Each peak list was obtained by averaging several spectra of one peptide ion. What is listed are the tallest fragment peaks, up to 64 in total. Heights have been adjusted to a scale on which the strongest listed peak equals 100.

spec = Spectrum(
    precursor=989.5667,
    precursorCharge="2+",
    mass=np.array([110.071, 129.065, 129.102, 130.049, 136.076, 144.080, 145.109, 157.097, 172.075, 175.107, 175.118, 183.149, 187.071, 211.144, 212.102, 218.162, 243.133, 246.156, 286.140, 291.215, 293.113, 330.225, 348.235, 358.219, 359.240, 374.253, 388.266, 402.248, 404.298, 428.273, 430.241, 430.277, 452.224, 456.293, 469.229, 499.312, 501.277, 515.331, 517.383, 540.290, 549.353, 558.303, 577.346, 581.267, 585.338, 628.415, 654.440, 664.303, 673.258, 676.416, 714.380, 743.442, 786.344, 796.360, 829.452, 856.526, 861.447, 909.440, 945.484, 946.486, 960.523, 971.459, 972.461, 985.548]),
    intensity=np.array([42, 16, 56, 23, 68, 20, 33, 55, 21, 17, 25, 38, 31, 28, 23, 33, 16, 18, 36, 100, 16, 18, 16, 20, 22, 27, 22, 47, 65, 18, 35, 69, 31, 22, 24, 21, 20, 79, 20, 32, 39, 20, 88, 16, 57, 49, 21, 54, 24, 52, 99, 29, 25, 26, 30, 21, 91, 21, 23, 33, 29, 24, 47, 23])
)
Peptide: [iTRAQ4plex]-TLAFVLPC[Carbamidomethyl]FMHILK[iTRAQ4plex]
Conf.: confident
Modified residues: an iTRAQ 4-plex tag on the N-terminus, carbamidomethylation on C8 and an iTRAQ 4-plex tag on K14 | Intensity explained: 29% | Cleavages seen: 9 of 13 | Stretches of unproven order: L6-M10
Peaks accounted for: 291.22 y1; 404.30 y2; 517.38 y3; 654.44 y4; 246.16 b1; 359.24 b2; 430.28 b3; 577.35 b4; 676.42 b5; 218.16 a1; 549.35 a4; 673.26 PC[Carbamidomethyl]FMH internal; 786.34 PC[Carbamidomethyl]FMHI internal; 110.07 Imm-H; 145.11 tag ion

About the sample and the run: The sample was taken from Plasmodium falciparum. Dissociation method: HCD.